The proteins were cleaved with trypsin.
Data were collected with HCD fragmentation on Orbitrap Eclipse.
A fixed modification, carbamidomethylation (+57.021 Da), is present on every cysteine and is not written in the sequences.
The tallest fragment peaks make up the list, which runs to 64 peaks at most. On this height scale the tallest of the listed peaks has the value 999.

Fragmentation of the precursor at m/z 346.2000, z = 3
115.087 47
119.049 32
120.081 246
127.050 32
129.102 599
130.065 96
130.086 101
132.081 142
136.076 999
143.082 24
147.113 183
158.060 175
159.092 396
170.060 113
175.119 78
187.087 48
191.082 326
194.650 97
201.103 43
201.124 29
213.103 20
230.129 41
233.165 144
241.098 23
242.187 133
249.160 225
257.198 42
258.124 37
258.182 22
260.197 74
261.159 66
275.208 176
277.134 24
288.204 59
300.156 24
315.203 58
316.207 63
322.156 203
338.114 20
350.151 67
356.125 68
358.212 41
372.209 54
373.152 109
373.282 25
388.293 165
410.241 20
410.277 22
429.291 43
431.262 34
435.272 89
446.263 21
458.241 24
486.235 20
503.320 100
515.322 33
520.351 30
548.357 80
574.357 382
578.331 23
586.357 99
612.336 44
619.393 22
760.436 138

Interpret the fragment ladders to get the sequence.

Converting the precursor at m/z 346.2000 (3+) to neutral mass gives 1035.578 Da.

y series, C-terminal residue first, counted from water plus a proton (19.018):
y1 147.113: +128.095 = K
y2 275.208: +128.095 = K
y3 388.293: +113.085 = L/I
y4 503.320: +115.027 = D
y5 574.357: +71.037 = A
y6 760.436: +186.079 = W
Last y ion to MH+: 276.15 = a gap (could be L/I + Y, in either order)

Sequence with mass gaps: <gap 276.15>WADLKK. Leu and Ile weigh the same, so both are written L.

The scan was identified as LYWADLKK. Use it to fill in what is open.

276.15 Da is LY, whose residues add up to 276.147.
Peptide mass: 1035.575 Da (calculated).

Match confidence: 99%
What each peak is:
m/z 147.113: y1
m/z 275.208: y2
m/z 388.293: y3
m/z 194.650: y3(2+)
m/z 503.320: y4
m/z 574.357: y5
m/z 760.436: y6
m/z 129.102: y1-H2O
m/z 130.086: y1-NH3
m/z 257.198: y2-H2O
m/z 258.182: y2-NH3
m/z 372.209: y6-NH3(2+)
m/z 249.160: a2
m/z 230.129: int. WA-CO
m/z 242.187: int. LK
m/z 258.124: int. WA
m/z 300.156: int. ADL
m/z 322.156: int. YW-CO
m/z 350.151: int. YW
m/z 373.152: int. WAD
m/z 486.235: int. WADL
m/z 136.076: immonium Y
m/z 159.092: immonium W